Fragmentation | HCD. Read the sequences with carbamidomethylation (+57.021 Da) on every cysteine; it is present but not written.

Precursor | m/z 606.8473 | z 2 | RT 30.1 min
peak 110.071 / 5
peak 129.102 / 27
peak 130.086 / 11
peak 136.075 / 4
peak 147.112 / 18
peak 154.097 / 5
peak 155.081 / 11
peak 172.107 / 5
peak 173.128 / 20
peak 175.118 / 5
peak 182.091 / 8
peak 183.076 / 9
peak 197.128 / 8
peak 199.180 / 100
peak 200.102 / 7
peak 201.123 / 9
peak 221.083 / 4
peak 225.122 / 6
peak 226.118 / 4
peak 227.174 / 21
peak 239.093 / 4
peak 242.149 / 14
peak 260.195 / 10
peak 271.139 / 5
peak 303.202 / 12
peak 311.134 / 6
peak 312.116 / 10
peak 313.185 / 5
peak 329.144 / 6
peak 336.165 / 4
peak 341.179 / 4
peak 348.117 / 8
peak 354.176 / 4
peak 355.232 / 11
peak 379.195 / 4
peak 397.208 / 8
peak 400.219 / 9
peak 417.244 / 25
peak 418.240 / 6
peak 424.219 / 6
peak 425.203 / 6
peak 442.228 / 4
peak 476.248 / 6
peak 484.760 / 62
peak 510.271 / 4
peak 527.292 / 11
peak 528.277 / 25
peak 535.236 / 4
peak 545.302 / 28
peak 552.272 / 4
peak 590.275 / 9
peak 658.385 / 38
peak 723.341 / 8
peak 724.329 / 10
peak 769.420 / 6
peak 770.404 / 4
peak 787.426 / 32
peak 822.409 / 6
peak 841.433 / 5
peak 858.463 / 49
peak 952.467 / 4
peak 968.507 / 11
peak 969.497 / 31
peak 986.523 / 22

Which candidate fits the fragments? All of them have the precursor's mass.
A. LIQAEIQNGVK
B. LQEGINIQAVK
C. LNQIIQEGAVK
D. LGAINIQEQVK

Answer: A
The matched b and y ions number 10 for A, 2 for B, 1 for C and 4 for D.

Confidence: high, 99%
Explained peaks:
129.102 → y1-H2O
130.086 → y1-NH3
147.112 → y1
172.107 → internal QA-CO
199.180 → a2
200.102 → internal QA
227.174 → b2
242.149 → internal IQ
271.139 → internal NGV
303.202 → y3
311.134 → internal QAE-H2O
313.185 → internal IQA
329.144 → internal QAE
355.232 → b3
400.219 → y4-NH3
417.244 → y4
442.228 → internal IQAE
484.760 → y9-H2O 2+
528.277 → y5-NH3
545.302 → y5
658.385 → y6
769.420 → y7-H2O
770.404 → y7-NH3
787.426 → y7
841.433 → y8-NH3
858.463 → y8
968.507 → y9-H2O
969.497 → y9-NH3
986.523 → y9